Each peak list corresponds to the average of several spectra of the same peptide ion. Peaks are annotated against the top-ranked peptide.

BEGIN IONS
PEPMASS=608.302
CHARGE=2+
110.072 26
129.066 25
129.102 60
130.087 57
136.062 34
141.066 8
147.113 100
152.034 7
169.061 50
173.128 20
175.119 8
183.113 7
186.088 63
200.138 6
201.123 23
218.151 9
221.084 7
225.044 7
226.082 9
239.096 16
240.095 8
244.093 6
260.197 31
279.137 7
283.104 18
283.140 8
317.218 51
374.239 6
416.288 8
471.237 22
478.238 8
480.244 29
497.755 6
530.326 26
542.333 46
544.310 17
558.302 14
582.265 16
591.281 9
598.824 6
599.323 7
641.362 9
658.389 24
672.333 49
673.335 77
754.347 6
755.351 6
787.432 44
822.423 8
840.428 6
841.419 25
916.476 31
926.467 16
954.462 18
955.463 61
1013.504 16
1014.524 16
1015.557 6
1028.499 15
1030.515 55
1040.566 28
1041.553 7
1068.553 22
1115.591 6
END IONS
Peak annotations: {"129.102": "y1-18", "130.087": "y1-17", "147.113": "y1", "169.061": "b2-17", "186.088": "b2", "226.082": "int(NE-18)", "244.093": "int(NE)", "260.197": "y2", "283.104": "b3-17", "317.218": "y3", "416.288": "y4", "530.326": "y5", "641.362": "y6-17", "658.389": "y6", "787.432": "y7", "916.476": "y8", "1030.515": "y9"}
Matches:
- GQNED[+14.0157]QNVGIK (prob. 98%)
Modifications: methylation on D5
Elemental formula: C49H82N16O20
Calculated monoisotopic mass: 1214.5891 Da
Protein's organism: Escherichia coli
Stretches of unproven order: G1-Q2

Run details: The sample derives from Escherichia coli. Frag. method: HCD.